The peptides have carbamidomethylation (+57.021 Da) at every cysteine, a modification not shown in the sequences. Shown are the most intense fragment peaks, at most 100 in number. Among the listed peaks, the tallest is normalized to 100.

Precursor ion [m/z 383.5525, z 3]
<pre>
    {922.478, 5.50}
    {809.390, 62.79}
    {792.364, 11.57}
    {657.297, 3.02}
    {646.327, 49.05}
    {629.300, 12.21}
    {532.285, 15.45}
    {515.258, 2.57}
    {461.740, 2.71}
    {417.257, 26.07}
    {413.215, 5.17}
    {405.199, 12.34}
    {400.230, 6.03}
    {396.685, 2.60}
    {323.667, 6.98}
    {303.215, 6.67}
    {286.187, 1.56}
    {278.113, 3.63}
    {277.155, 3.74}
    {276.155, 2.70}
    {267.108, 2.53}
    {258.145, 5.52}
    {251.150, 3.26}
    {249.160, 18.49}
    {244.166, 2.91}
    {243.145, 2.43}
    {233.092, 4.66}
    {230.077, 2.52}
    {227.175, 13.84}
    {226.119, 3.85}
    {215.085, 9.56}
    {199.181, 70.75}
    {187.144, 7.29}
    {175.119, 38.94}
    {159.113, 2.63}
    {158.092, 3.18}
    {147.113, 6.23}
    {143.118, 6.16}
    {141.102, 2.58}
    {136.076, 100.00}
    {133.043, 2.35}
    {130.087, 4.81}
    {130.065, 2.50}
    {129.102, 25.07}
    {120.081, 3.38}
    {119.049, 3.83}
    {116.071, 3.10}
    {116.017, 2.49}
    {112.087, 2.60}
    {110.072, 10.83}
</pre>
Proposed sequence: not identified
Neutral mass: 1147.636 Da

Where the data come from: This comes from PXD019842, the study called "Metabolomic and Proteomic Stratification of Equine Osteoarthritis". Species: Equus caballus. The sample: material: synovial fluid; extract: native (no depletion). Enzyme used for proteolysis: trypsin. Acquired on Q Exactive.